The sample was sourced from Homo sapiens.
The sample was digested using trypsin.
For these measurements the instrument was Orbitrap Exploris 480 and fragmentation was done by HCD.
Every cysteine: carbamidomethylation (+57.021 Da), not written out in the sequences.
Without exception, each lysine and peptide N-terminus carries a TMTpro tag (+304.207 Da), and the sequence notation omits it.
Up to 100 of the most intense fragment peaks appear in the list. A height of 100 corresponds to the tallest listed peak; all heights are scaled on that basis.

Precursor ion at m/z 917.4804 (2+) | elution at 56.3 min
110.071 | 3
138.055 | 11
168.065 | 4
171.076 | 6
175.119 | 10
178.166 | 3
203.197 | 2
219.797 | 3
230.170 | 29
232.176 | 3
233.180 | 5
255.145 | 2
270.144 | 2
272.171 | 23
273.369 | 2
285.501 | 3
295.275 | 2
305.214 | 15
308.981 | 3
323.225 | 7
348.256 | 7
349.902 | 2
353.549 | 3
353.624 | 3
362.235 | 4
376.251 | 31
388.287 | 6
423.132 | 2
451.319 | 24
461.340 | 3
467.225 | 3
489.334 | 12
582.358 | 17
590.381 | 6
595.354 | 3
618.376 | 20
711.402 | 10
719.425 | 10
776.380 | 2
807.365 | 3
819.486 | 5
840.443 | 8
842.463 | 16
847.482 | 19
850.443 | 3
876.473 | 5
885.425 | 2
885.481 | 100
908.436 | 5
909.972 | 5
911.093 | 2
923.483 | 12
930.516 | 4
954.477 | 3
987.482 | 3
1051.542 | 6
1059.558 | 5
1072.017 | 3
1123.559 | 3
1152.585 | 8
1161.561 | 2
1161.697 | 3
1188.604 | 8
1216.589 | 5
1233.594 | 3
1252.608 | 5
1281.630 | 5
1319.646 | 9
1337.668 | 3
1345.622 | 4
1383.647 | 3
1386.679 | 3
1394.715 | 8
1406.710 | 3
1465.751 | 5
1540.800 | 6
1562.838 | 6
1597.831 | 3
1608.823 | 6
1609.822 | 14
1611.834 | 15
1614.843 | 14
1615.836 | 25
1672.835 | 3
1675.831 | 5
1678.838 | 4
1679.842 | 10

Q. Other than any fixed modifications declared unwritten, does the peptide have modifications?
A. Yes, specifically oxidation on M6.

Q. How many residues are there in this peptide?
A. Its length is 10 residues.

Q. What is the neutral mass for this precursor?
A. Subtract 1.00728 from the m/z and multiply the result by 2: 1832.946 Da.

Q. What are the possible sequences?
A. ALETQM(ox)EEMK - very strong, 99%

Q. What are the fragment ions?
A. parent-CH4SO^2+ = 885.481; b1 = 376.251; y1 = 451.319; b3 = 618.376; b5 = 847.482; y2 = 582.358; tag ion = 305.214; b2 = 489.334; y5-CH4SO = 923.483; b4 = 719.425; y3 = 711.402; b9-CH4SO = 1319.646; y7-CH4SO = 1152.585; b8-CH4SO = 1188.604; y4 = 840.443; y9-CH4SO = 1394.715; a1 = 348.256; a3 = 590.381; y6-CH4SO = 1051.542; b7-CH4SO = 1059.558; a5 = 819.486; b8 = 1252.608; y8-CH4SO = 1281.630; y7 = 1216.589; b6-CH4SO = 930.516; y8 = 1345.622; y5 = 987.482; b9 = 1383.647; b7 = 1123.559; a2 = 461.340